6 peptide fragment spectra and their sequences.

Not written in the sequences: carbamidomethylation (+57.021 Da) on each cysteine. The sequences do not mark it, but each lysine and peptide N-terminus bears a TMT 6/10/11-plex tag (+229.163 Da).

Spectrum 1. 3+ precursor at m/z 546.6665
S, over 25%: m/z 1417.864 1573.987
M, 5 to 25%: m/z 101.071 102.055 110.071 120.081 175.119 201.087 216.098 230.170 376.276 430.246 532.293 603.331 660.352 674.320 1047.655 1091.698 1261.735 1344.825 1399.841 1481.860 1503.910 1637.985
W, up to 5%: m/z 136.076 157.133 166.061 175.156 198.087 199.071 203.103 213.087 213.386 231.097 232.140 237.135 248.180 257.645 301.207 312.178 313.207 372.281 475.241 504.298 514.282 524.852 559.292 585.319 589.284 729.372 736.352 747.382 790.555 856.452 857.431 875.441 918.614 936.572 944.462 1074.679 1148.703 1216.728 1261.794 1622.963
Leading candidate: M(+15.99)LTEQGKK [0.90]
Monoisotopic mass: 1636.9791 Da
Protein: NAD(P) transhydrogenase, mitochondrial (NNT, Q13423)
Observed mass: 1636.978 Da
Assignments: 101.071 is immonium Q, 102.055 is immonium E, 230.170 is intact tag, 376.276 is y1, 790.555 is y3, 918.614 is y4, 1047.655 is y5, 1148.703 is y6, 1261.794 is y7, 1637.985 is precursor

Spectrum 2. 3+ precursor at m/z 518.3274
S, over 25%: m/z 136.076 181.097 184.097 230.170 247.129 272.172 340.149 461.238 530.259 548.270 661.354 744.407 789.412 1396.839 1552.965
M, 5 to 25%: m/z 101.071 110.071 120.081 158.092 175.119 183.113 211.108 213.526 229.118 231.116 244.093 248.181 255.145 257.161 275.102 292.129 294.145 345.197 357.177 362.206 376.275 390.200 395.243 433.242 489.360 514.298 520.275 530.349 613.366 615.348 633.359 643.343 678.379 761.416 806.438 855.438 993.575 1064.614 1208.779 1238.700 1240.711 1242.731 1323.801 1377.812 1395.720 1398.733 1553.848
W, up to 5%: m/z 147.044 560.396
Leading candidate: DYKQALK [0.90]
Monoisotopic mass: 1551.9593 Da
Protein: Protein sel-1 homolog 1 (SEL1L, Q9UBV2)
Observed mass: 1551.960 Da
Assignments: 101.071 is immonium Q, 136.076 is immonium Y, 230.170 is intact tag, 345.197 is b1, 376.275 is y1, 489.360 is y2, 560.396 is y3, 993.575 is b4, 1064.614 is b5, 1208.779 is y6, 1552.965 is precursor

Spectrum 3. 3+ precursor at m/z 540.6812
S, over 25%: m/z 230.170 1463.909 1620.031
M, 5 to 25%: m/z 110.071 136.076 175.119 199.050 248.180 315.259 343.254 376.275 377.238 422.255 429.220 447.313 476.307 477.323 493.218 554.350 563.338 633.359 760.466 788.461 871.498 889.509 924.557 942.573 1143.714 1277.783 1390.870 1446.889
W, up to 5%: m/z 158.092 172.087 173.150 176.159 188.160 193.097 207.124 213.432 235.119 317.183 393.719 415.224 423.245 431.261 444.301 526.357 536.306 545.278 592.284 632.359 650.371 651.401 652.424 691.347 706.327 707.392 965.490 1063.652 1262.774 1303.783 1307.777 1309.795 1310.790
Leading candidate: ITINKDTK [0.90]
Monoisotopic mass: 1619.0226 Da
Observed mass: 1619.022 Da
Assignments: 230.170 is intact tag, 315.259 is a1, 343.254 is b1, 376.275 is y1, 444.301 is b2, 477.323 is y2, 1063.652 is y5, 1143.714 is b6, 1277.783 is y7, 1620.031 is precursor

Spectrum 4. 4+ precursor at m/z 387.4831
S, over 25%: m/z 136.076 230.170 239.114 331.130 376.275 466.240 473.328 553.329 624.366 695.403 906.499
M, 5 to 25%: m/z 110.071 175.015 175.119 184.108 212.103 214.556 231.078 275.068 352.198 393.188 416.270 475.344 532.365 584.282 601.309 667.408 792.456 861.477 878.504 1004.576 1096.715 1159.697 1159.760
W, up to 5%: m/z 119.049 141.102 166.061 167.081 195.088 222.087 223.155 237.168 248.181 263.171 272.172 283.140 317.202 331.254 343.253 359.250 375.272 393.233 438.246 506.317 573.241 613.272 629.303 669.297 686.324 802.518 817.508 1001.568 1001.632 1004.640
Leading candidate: SVHAAPNPAPK [0.99]
Monoisotopic mass: 1545.9033 Da
Protein: Cordon-bleu protein-like 1 (COBLL1, Q53SF7)
Observed mass: 1545.903 Da
Assignments: 110.071 is immonium H, 184.108 is int PN-CO, 212.103 is int PN, 230.170 is intact tag, 237.168 is y2++, 283.140 is int APN, 317.202 is b1, 359.250 is y1-NH3, 376.275 is y1, 416.270 is b2, 473.328 is y2, 553.329 is b3, 624.366 is b4, 667.408 is a5, 695.403 is b5, 792.456 is b6, 878.504 is a7, 906.499 is b7

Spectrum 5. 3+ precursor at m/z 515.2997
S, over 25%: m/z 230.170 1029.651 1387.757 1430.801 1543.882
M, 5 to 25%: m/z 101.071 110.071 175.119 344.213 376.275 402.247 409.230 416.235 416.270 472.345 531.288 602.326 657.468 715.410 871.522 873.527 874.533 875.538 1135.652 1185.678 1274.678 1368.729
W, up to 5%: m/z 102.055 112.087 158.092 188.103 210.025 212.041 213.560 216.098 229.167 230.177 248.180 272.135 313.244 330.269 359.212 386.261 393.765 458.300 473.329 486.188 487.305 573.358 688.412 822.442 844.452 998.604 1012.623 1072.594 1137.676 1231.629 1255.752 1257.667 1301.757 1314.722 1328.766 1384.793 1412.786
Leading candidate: EGPQKREEL [0.90]
Monoisotopic mass: 1542.8772 Da
Protein: UDP-glucose:glycoprotein glucosyltransferase 1 (UGGT1, Q9NYU2)
Observed mass: 1542.877 Da
Assignments: 101.071 is immonium Q, 102.055 is immonium E, 112.087 is immonium R-NH3, 230.170 is intact tag, 359.212 is b1, 416.235 is b2, 998.604 is b5, 1137.676 is b6-NH3, 1185.678 is y8, 1384.793 is a8, 1412.786 is b8, 1543.882 is precursor

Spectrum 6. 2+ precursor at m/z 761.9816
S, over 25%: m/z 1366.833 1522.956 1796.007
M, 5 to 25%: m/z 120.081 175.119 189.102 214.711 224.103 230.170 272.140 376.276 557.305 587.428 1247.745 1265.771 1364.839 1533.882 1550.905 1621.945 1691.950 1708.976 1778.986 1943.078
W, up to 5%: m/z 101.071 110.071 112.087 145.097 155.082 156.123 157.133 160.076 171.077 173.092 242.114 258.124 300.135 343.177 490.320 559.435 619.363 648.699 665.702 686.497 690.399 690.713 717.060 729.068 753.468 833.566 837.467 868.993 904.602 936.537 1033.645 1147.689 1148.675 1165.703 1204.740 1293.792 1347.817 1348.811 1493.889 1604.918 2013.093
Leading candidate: KVFAENK [0.90]
Monoisotopic mass: 1521.9487 Da
Protein: Anterior gradient protein 2 homolog (AGR2, O95994)
Observed mass: 1521.949 Da
Assignments: 120.081 is immonium F, 230.170 is intact tag, 376.276 is y1, 490.320 is y2, 559.435 is a1, 587.428 is b1, 619.363 is y3, 686.497 is b2, 690.399 is y4, 753.468 is precursor-NH3++, 833.566 is b3, 837.467 is y5, 904.602 is b4, 936.537 is y6, 1033.645 is b5, 1147.689 is b6, 1522.956 is precursor

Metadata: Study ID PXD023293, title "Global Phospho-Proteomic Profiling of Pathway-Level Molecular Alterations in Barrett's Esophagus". Source organism: Homo sapiens. Biopsies lysed in 8 M urea, homogenized, reduced/alkylated, trypsin digested, TMT-11plex labelled and pooled; offline reverse-phase fractionation (discovery cohort); TiO2 phosphopeptide enrichment; Easy nLC 1200 nanoflow LC on Q Exactive HF-X, HCD; MaxQuant search. The peptides come from proteins digested with trypsin. Mass spectrometer used: Q Exactive HF-X. Fragments with a clear isotope pattern were recalculated as singly charged ions.